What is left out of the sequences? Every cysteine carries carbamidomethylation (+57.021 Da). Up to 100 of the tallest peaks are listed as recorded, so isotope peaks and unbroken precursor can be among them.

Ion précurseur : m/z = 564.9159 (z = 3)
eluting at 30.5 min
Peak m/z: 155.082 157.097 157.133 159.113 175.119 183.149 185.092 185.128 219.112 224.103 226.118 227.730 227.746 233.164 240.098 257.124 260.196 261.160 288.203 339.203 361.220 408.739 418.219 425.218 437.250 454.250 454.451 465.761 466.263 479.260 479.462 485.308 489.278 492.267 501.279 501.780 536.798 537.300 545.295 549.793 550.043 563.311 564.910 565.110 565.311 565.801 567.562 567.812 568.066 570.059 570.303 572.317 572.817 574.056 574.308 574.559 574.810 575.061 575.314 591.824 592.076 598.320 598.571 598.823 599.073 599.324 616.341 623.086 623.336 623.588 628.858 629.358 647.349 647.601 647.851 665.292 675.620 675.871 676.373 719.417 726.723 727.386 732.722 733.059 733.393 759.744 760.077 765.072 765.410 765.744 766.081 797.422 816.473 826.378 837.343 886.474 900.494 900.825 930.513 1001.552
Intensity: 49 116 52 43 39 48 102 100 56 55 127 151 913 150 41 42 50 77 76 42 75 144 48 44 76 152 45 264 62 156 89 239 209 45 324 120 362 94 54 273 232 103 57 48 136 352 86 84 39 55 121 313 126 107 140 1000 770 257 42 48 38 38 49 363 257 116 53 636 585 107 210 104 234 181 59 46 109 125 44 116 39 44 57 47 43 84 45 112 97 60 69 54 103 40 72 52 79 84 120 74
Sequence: FAAYFQQGDMESNGK [0.90]
Elemental formula: C74H105N19O25S
Theoretical neutral mass: 1691.7250 Da
Precursor error: +0.5 ppm
Bonds covered: 3 of 14
Measured neutral mass: 1691.726 Da
Stretches of unproven order: F1-A2, A3-Q7, G8-D9, M10-K15
Explained peaks: 665.29 y6+; 837.34 y8+; 219.11 b2+

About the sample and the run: Protein cleavage by trypsin. The fragments were produced by HCD.